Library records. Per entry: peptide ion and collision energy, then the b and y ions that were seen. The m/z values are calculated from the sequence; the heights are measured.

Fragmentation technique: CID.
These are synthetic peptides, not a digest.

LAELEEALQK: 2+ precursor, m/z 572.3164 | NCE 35
[185.128:3] <b2>,[275.171:22] <y2>,[314.171:8] <b3>,[359.193:3] <y6^2>,[388.255:25] <y3>,[415.735:4] <y7^2>,
[427.255:37] <b4>,[459.293:88] <y4>,[480.256:4] <y8^2>,[515.774:29] <y9^2>,[556.298:39] <b5>,[588.335:59] <y5>,
[685.340:25] <b6>,[717.378:100] <y6>,[756.377:18] <b7>,[830.462:2] <y7>,[869.461:33] <b8>,[959.504:2] <y8>,
[997.520:59] <b9>,[1030.542:14] <y9>

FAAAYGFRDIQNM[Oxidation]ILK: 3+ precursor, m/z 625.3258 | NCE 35
[219.113:8] <b2>,[290.150:5] <b3>,[361.187:4] <b4>,[495.768:3] <y8^2>,[524.250:5] <b5>,[556.780:1] <b10^2>,
[573.819:1] <y9^2>,[647.353:3] <y10^2>,[675.864:25] <y11^2>,[757.395:39] <y12^2>,[762.418:2] <y6>,[792.914:27] <y13^2>,
[828.432:100] <y14^2>,[863.951:11] <y15^2>

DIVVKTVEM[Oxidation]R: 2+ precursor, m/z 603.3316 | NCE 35
[175.119:2] <y1>,[229.118:41] <b2>,[322.154:42] <y2>,[328.187:71] <b3>,[328.703:8] <b6^2>,[390.208:15] <y6^2>,
[427.255:22] <b4>,[439.742:32] <y7^2>,[451.197:12] <y3>,[489.276:60] <y8^2>,[545.818:48] <y9^2>,[550.265:21] <y4>,
[555.350:3] <b5>,[651.313:100] <y5>,[656.398:13] <b6>,[755.466:3] <b7>,[779.408:93] <y6>,[878.476:46] <y7>,
[884.509:39] <b8>,[977.545:11] <y8>,[1031.544:3] <b9>